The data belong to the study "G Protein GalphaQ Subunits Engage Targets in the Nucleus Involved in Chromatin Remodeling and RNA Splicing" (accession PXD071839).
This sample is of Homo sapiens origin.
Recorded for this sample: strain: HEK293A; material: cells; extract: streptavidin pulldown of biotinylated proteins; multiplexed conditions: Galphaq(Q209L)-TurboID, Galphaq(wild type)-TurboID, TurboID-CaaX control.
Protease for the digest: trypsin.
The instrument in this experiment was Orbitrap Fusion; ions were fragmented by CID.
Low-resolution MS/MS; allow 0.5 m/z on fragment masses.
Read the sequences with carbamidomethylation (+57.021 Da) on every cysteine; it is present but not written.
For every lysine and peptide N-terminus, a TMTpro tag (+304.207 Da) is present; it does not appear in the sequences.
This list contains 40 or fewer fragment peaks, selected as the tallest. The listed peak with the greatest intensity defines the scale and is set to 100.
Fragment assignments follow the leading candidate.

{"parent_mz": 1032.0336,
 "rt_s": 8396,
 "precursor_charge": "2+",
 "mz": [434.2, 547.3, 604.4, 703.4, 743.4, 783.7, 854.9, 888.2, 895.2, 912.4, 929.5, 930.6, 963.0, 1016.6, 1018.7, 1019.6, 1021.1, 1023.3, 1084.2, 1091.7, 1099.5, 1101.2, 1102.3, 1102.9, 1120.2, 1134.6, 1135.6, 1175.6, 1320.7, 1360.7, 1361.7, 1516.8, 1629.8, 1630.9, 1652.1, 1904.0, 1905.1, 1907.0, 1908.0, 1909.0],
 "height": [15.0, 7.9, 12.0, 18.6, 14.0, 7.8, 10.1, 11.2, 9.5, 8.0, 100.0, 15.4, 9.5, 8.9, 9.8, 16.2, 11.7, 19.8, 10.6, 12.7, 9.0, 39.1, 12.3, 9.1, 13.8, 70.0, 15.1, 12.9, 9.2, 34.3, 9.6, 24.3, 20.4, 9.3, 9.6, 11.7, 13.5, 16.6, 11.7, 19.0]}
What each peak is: [(434.2, "b1"), (547.3, "b2"), (604.4, "b3"), (703.4, "b4"), (743.4, "y7"), (912.4, "y8-NH3"), (929.5, "y8"), (930.6, "y8 isotope"), (1019.6, "b7"), (1023.3, "precursor-H2O^2+"), (1134.6, "b8"), (1135.6, "b8 isotope"), (1175.6, "y10"), (1320.7, "b9"), (1360.7, "y12"), (1361.7, "y12 isotope"), (1516.8, "y14"), (1629.8, "y15"), (1630.9, "y15 isotope")]
Proposed peptide: ELGVGQMDWGNNLGLR - firm, 99%
Error: -3.1 ppm
Precursor neutral mass: 2062.053 Da